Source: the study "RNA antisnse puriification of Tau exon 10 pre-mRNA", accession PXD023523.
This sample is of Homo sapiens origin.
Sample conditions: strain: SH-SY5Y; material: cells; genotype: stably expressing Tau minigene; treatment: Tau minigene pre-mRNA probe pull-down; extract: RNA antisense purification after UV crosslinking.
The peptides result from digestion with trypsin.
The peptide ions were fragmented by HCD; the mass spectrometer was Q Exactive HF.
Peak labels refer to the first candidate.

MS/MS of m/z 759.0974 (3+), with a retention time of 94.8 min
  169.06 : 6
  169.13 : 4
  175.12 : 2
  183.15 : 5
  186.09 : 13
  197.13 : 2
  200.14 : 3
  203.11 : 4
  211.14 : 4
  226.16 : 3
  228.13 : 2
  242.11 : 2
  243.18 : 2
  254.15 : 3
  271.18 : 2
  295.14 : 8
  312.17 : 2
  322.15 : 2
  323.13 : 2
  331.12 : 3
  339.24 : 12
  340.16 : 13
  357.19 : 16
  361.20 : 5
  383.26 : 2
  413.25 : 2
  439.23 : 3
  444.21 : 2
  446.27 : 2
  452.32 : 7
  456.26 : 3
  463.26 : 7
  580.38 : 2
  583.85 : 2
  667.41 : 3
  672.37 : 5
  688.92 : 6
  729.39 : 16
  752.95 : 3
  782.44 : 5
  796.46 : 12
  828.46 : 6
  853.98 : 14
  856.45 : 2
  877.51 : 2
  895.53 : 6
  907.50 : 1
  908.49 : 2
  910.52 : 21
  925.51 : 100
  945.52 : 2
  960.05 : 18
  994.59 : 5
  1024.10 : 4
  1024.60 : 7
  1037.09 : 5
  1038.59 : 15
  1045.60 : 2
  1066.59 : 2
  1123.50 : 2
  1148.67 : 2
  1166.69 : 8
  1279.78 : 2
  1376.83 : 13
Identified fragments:
- y1, 175.12
- y4, 446.27
- y6, 672.37
- y7, 729.39
- y8, 828.46
- y9, 925.51
- y9^2, 463.26
- y10, 1038.59
- y11, 1166.69
- y11^2, 583.85
- y12, 1279.78
- y13, 1376.83
- y13^2, 688.92
- y15^2, 752.95
- y16^2, 796.46
- y17^2, 853.98
- y18^2, 910.52
- y19^2, 960.05
- y20^2, 1045.60
- b2, 186.09
- b3, 357.19
- b4, 456.26
- y9-H2O, 907.50
- y9-NH3, 908.49
- y20-NH3^2, 1037.09
- b2-NH3, 169.06
- b3-NH3, 340.16
- b4-NH3, 439.23
- internal PV-CO, 169.13
- internal PI-CO, 183.15
- internal PV, 197.13
- internal PI, 211.14
- internal K[Carbamyl]V-CO, 243.18
- internal PVG, 254.15
- internal K[Carbamyl]V, 271.18
- internal DSGA, 331.12
- internal PIK, 339.24
- internal PIKI, 452.32
Best hit: GQK[Carbamyl]VLDSGAPIKIPVGPETLGR [90%]
PTMs: carbamylation on K3; Chemical formula: C100H171N29O31; Error: +0.3 ppm; Matched intensity: 82%; Cleavages seen: 16 of 21; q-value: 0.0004; Source protein: ATP synthase F(1) complex subunit beta, mitochondrial (ATP5F1B, P06576); Position in protein: 122-143; Organism: Homo sapiens; Order taken from the database: G1-Q2, G8-A9, P17-E18, T19-G21